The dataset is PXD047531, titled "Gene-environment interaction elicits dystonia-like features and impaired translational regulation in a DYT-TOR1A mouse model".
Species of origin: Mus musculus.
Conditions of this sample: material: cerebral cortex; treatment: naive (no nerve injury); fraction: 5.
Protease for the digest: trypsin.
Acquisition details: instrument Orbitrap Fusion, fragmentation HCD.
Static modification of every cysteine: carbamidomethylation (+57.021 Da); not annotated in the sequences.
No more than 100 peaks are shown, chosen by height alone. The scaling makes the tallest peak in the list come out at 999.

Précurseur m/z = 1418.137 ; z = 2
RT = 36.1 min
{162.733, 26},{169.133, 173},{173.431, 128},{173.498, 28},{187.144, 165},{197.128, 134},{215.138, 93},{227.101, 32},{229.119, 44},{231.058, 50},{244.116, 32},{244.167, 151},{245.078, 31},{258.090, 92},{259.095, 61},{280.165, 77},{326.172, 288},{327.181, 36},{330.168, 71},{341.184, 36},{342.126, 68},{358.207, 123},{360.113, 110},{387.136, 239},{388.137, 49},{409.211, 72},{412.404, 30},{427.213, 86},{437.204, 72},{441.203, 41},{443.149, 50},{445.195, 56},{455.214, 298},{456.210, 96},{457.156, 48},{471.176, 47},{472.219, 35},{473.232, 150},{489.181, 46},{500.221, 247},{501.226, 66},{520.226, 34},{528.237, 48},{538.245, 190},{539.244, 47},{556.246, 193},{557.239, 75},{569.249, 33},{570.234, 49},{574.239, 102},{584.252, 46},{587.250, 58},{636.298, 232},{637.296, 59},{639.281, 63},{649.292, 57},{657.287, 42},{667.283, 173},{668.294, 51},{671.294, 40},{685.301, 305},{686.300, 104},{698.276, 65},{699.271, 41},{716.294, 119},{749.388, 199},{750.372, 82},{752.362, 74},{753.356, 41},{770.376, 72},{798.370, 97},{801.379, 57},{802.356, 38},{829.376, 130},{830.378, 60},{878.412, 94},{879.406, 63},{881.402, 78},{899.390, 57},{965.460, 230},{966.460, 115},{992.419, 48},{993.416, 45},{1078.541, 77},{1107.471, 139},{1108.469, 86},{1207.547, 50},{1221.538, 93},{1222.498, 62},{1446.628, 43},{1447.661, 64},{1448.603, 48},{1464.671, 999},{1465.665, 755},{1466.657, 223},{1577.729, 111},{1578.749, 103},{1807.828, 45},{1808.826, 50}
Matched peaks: y2 +PK (244.167), y3 +N (358.207), y4 +D (473.232), y5 +Y (636.298), y6 +L (749.388), y7 +E (878.412), y8 +S (965.460), y9 +I (1078.541), y12 +PCE (1464.671), y13 +I (1577.729), y15 +TE (1807.828), b2 +TI (215.138), b3 +D (330.168), b4 +D (445.195), b5 +E (574.239), b6 +P (671.294), b8 +VE (899.390), y3-NH3 (341.184), y4-NH3 (456.210), y12-H2O (1446.628), y12-NH3 (1447.661), b2-H2O (197.128), b8-H2O (881.402), a2 (187.144), int. EPV (326.172), int. PCE (387.136), int. EPVE (455.214), int. DDEP (457.156), int. EETE (489.181), int. PCEIS (587.250), int. PVEETE (685.301), int. PCEISE (716.294), int. PCE M+1 (388.137), y5 M+1 (637.296), int. PVEETE M+1 (686.300), y8 M+1 (966.460), y12 M+1 (1465.665), y12 M+2 (1466.657), y15 M+1 (1808.826)
Best candidate: TIDDEPVEETEIPCEISELYDNPK
Probability correct: 99%
Next best: nothing close
Modified residues: only the fixed ones; Elemental formula: C121H187N27O49S; Theoretical neutral mass: 2834.2692 Da; Explained intensity: 59%; Backbone bonds with an ion: 17 of 23; Protein match: Opalin (Opalin, Q7M750); Residues: 59-82